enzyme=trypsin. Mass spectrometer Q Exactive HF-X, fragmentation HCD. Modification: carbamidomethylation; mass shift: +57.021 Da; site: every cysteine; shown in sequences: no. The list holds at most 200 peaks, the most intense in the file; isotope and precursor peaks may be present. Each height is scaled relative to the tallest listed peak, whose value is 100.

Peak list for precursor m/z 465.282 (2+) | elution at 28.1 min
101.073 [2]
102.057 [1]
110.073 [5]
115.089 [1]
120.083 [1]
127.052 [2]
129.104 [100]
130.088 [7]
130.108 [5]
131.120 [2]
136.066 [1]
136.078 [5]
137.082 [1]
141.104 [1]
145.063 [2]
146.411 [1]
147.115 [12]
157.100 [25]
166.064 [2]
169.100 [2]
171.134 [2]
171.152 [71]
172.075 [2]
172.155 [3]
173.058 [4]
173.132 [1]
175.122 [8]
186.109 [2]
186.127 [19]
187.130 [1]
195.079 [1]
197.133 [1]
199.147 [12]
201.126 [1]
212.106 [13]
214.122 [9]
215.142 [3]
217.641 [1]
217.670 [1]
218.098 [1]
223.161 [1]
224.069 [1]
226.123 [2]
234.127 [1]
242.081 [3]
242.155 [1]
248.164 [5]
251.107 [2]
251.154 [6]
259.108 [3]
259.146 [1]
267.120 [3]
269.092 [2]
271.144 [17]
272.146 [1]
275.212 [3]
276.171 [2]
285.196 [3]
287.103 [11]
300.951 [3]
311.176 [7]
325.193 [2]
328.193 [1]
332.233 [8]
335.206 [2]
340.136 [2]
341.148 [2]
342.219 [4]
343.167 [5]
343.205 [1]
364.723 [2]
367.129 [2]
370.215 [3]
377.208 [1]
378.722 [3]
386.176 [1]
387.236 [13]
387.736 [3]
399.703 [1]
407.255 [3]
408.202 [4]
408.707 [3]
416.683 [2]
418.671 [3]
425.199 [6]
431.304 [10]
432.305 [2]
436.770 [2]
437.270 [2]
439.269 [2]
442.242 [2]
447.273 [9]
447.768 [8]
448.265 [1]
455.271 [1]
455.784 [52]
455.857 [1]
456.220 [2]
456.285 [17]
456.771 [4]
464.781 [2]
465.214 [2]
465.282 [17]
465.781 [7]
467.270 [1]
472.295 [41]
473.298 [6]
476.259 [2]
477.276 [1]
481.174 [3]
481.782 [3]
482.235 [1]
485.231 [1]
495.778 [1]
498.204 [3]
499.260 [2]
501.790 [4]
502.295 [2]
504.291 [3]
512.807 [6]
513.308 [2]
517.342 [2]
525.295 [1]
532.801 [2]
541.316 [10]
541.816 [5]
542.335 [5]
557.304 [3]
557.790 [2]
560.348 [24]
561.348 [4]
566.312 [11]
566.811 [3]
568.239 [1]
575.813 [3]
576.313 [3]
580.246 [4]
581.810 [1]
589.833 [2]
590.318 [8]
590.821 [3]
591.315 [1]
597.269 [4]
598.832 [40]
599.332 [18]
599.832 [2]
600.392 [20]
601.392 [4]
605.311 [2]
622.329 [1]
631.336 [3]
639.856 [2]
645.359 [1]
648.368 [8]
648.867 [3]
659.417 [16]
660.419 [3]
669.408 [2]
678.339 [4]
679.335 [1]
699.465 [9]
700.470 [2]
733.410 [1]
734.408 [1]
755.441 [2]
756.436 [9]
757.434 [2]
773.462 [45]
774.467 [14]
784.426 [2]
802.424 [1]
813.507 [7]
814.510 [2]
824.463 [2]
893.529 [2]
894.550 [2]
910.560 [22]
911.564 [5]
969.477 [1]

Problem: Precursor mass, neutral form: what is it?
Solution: From (m/z − 1.00728) × 2 we get 928.549 Da.

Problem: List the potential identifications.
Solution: GVNVEVGKK (prob. 0.99)

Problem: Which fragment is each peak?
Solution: 147.115 [y(1)], 275.212 [y(2)], 332.233 [y(3)], 431.304 [y(4)], 560.348 [y(5)], 659.417 [y(6)], 773.462 [y(7)], 387.236 [y(7)^2+], 436.770 [y(8)^2+], 157.100 [b(2)], 271.144 [b(3)], 370.215 [b(4)], 499.260 [b(5)], 130.088 [y(1)-NH3], 542.335 [y(5)-H2O], 756.436 [y(7)-NH3], 378.722 [y(7)-NH3^2+], 482.235 [b(5)-NH3], 129.104 [a(2)], 342.219 [a(4)], 456.771 [precursor-NH3^2+], 465.282 [precursor^2+], 285.196 [internal VGK], 328.193 [internal VEV], 343.167 [internal NVE], 102.057 [imm E], 130.108 [a(2) 13C], 272.146 [b(3) 13C], 387.736 [y(7)^2+ 13C], 432.305 [y(4) 13C], 465.781 [precursor^2+ 13C], 561.348 [y(5) 13C], 660.419 [y(6) 13C], 757.434 [y(7)-NH3 13C], 774.467 [y(7) 13C]

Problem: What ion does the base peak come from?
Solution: The peak at m/z 129.104 is assigned to a(2), which represents the first 2 residues (GV), charge 1+, minus CO.

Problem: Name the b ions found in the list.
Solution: b2, b3, b4 and b5.

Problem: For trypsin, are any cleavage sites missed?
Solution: Cleavage was missed after K8, for a total of 1.

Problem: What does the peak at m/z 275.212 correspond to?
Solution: Ion y(2) is the peak at m/z 275.212: the last 2 residues (KK), charge 1+.